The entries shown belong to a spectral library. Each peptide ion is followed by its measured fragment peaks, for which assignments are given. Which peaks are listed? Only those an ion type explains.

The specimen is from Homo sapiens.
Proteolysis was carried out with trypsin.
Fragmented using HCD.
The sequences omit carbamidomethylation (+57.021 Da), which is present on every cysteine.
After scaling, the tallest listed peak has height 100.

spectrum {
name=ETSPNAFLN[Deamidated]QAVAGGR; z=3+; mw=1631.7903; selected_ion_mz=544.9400
|Peak|Ion m/z|Height|Annotation|
|-----|-----|-----|-----|
|1|120.082|73|Imm-F|
|2|129.067|10|AG internal|
|3|158.093|14|y1-17|
|4|175.120|36|y1|
|5|185.093|9|SP internal|
|6|212.104|30|PN internal|
|7|213.088|10|b2-18|
|8|244.094|30|N[Deamidated]Q internal|
|9|272.137|9|y3-17|
|10|283.141|19|PNA internal|
|11|289.162|27|y3|
|12|343.174|13|y4-17|
|13|360.200|100|y4|
|14|459.269|58|y5|
|15|530.307|94|y6|
|16|582.255|37|b6-18|
|17|641.340|16|y7-17|
|18|658.367|21|y7|
|19|729.321|10|b7-18|
|20|773.392|41|y8|
|21|886.471|9|y9|
}
Posterior probability: 0.98